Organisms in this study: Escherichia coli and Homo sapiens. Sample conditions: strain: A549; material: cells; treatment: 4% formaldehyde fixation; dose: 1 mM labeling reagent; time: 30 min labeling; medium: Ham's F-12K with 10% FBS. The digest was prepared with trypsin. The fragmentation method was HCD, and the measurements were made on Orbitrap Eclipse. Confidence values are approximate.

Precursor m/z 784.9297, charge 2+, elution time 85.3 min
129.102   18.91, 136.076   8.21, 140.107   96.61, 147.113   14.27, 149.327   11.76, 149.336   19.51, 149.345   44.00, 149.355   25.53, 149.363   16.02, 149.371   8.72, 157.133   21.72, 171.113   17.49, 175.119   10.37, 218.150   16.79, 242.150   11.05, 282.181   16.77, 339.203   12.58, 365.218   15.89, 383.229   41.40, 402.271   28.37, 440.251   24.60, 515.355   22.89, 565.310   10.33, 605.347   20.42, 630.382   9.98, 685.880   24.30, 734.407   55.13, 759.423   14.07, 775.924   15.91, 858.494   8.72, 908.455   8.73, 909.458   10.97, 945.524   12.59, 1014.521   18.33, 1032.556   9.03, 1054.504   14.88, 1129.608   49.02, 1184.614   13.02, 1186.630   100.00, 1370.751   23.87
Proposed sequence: TPK(prop)GPSSVEDIK(prop)AK - fairly high
Mods: propionylation on K3 and propionylation on K12
Chemical formula: C69H117N17O24
Theoretical neutral mass: 1567.8457 Da
Backbone bonds with an ion: 13 of 13
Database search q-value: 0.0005
Protein's organism: Homo sapiens
Measured neutral mass: 1567.845 Da
Residues whose order the peaks leave open: none
Explained peaks:
y1-H2O: 129.102
y1: 147.113
a2: 171.113
y2: 218.150
int. K(prop)G: 242.150
int. PK(prop): 282.181
int. PK(prop)G: 339.203
b3-H2O: 365.218
b3: 383.229
y3: 402.271
b4: 440.251
y4: 515.355
y10(2+): 565.310
y5: 630.382
y12(2+): 685.880
y13(2+): 734.407
y6: 759.423
precursor-H2O(2+): 775.924
y7: 858.494
y8: 945.524
y9: 1032.556
b10: 1054.504
y10: 1129.608
y11: 1186.630
y12: 1370.751